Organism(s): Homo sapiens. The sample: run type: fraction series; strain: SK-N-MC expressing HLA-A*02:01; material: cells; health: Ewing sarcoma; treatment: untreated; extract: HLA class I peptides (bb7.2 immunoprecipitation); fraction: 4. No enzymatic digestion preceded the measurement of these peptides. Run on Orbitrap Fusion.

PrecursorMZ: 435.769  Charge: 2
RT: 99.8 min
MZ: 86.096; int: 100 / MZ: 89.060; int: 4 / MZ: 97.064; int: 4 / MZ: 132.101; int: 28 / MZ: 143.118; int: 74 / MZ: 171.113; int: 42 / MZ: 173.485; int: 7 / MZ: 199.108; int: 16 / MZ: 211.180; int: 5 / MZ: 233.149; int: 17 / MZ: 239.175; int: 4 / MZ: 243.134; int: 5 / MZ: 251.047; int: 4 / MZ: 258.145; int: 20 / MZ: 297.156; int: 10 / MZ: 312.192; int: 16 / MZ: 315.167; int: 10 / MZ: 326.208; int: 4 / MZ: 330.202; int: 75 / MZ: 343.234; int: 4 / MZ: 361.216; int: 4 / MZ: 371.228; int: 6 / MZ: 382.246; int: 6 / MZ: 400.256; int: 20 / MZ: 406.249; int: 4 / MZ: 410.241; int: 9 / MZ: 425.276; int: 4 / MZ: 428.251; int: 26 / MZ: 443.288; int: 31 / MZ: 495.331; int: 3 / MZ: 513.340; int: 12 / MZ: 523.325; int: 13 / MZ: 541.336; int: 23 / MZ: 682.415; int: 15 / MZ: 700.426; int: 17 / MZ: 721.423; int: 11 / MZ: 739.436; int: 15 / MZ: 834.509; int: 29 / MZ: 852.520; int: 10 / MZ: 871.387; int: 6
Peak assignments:
mz,ion
86.096,immonium L/I
132.101,y_1
143.118,a_2
171.113,b_2
199.108,int PT
233.149,y_2
258.145,b_3
297.156,b_4-H2O
312.192,y_3-H2O
315.167,b_4
330.202,y_3
371.228,int LSGI
400.256,a_5
410.241,b_5-H2O
425.276,y_4-H2O
428.251,b_5
443.288,y_4
513.340,a_6
523.325,b_6-H2O
541.336,b_6
682.415,y_7-H2O
700.426,y_7
721.423,b_8-H2O
739.436,b_8
Assignment: GLSGIIPTL
Estimated probability: 99%
Matched intensity: 86% | Bonds covered: 7 of 8 | Taxon: Homo sapiens | Order not fixed by the main ion series: G1-L2